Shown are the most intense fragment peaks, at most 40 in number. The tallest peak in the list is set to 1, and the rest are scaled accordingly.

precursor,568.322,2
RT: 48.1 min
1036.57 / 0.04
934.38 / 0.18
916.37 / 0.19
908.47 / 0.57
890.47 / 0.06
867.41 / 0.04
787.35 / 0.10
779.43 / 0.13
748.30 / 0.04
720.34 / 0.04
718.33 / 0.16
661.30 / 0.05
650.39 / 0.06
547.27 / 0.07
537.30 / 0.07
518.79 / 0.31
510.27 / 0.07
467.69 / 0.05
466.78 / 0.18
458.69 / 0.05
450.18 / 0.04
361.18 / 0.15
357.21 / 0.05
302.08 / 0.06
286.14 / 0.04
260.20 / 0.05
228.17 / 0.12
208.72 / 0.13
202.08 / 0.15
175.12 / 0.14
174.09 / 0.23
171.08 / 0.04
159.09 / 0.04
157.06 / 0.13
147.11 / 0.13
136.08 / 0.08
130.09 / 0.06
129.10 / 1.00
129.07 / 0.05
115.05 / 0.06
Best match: VKEELNYLK
Assignment confidence: firm, 99%
Mods: none
Chemical formula: C52H86N12O16
Explained intensity: 54%
Bonds covered: 7 of 8
Precursor neutral mass: 1134.629 Da
Order not shown by the fragments: N6-Y7
Marked peaks: y1-H2O (129.10); y1-NH3 (130.09); immonium Y (136.08); y1 (147.11); b2 (228.17); y2 (260.20); b3 (357.21); y8-NH3^2+ (510.27); y8^2+ (518.79); y4 (537.30); y5 (650.39); y6 (779.43); y7-H2O (890.47); y7 (908.47); y8 (1036.57)

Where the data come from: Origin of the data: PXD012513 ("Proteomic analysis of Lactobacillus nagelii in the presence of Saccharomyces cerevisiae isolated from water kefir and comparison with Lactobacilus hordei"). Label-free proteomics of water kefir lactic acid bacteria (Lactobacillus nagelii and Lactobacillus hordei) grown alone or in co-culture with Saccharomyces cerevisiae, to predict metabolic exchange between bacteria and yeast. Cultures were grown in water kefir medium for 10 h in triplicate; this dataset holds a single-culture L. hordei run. Experimental condition: organism: Liquorilactobacillus hordei; strain: TMW 1.1822; material: whole culture cells; treatment: none (single culture); time: 10 hour; medium: water kefir medium. Peptides were produced with trypsin as the protease. Acquisition details: instrument Q Exactive HF, fragmentation HCD.